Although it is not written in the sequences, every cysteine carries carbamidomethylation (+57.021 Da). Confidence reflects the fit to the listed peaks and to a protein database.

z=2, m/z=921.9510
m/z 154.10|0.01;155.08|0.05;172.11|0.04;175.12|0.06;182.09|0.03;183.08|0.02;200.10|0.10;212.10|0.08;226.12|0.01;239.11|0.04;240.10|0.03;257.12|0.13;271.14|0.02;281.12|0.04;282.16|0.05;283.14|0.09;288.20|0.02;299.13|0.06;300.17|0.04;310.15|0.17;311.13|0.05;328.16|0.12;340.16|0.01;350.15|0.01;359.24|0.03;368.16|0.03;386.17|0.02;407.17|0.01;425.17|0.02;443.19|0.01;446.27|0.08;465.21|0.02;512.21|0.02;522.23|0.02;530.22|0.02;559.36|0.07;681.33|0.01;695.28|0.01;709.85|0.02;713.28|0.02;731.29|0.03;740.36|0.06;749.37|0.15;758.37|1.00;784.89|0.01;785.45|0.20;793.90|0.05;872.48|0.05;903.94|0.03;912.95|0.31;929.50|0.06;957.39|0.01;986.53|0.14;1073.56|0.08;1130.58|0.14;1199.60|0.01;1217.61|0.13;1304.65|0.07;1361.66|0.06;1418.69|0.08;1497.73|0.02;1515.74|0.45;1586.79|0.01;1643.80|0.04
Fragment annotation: 175.12 (y1) | 288.20 (y2) | 359.24 (y3) | 446.27 (y4) | 559.36 (y5) | 785.45 (y7) | 872.48 (y8) | 929.50 (y9) | 986.53 (y10) | 1073.56 (y11) | 1130.58 (y12) | 1217.61 (y13) | 1304.65 (y14) | 1361.66 (y15) | 681.33 (y15^2) | 1418.69 (y16) | 709.85 (y16^2) | 1515.74 (y17) | 758.37 (y17^2) | 1586.79 (y18) | 793.90 (y18^2) | 1643.80 (y19) | 200.10 (b2) | 257.12 (b3) | 328.16 (b4) | 1199.60 (y13-18) | 1497.73 (y17-18) | 749.37 (y17-18^2) | 182.09 (b2-18) | 183.08 (b2-17) | 239.11 (b3-18) | 240.10 (b3-17) | 310.15 (b4-18) | 311.13 (b4-17) | 465.21 (b6-17) | 522.23 (b7-17) | 172.11 (a2) | 300.17 (a4) | 912.95 (p-18^2) | 155.08 (int PG) | 212.10 (int PGG) | 226.12 (int GAP) | 283.14 (int GAPG) | 299.13 (int PGGS) | 386.17 (int PGGSS) | 443.19 (int PGGSSG)
Proposed sequence: QAGAPGGSSGSGGSPELSALR
Certainty: confident
Lower-ranked matches: none
Mods: none | Precursor error: +0.4 ppm | Explained intensity: 91% | Bonds covered: 18 of 20 | Residues the ladder does not order: Q1-A2, P15-E16

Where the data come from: Sample conditions: run type: standard. Precursors were fragmented using HCD. No biological sample was used; the peptides were synthesised.